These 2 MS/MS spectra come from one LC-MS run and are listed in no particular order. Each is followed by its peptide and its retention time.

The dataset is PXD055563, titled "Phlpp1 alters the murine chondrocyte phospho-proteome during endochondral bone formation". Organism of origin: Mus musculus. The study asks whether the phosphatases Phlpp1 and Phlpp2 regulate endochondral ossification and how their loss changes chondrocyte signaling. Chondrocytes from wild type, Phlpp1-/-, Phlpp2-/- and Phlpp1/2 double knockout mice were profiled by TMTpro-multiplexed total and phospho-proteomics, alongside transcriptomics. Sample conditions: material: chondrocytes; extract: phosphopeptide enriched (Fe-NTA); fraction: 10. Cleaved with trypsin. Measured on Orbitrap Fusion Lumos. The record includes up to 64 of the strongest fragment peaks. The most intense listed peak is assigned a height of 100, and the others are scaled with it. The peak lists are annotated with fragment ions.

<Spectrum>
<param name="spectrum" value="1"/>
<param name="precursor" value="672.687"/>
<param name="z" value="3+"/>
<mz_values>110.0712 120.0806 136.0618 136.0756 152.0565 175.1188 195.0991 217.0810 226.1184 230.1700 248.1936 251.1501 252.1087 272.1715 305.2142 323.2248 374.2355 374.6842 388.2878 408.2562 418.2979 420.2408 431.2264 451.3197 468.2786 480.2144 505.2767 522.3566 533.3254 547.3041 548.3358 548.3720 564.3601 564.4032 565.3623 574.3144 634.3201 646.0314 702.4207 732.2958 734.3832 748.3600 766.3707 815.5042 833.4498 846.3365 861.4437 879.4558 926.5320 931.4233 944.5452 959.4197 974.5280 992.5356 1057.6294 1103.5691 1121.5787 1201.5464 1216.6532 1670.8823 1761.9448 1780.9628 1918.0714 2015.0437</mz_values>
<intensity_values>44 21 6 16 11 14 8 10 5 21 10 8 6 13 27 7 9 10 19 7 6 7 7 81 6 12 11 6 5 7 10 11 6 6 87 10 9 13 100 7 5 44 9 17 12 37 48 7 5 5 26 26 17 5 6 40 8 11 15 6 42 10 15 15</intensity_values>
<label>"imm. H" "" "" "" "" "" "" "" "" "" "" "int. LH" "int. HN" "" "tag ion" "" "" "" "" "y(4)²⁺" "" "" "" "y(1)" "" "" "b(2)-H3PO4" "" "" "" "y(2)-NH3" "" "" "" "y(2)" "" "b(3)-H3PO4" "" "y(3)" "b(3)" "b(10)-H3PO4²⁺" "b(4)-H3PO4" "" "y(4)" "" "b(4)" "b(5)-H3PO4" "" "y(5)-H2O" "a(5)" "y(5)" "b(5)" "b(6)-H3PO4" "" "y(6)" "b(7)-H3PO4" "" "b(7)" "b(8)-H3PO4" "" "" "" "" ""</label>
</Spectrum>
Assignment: (tmtpro)-S(ph)MENLIELHNK(tmtpro) (confidence 0.99)
RT (min): 89.8

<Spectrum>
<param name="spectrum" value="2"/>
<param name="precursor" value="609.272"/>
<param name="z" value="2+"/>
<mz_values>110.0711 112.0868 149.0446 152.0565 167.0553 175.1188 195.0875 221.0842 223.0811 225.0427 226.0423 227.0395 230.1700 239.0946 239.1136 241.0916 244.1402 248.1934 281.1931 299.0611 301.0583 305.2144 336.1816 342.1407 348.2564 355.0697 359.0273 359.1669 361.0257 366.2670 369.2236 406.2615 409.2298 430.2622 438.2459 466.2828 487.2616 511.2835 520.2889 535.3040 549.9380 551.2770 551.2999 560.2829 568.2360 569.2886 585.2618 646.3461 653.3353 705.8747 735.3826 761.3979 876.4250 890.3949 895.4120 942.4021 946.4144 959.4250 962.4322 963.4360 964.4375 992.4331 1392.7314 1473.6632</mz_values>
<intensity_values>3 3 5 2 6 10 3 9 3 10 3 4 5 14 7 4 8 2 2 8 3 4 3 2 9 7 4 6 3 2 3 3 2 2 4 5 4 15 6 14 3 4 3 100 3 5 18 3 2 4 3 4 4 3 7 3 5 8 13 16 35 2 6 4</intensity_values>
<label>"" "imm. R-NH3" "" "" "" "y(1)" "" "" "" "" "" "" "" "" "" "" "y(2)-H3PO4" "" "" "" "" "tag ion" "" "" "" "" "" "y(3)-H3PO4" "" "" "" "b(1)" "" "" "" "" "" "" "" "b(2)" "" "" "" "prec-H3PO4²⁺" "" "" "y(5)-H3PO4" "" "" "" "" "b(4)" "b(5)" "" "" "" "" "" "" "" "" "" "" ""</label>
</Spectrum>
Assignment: (tmtpro)-TEPEDS(ph)R (confidence 0.98)
RT (min): 24.4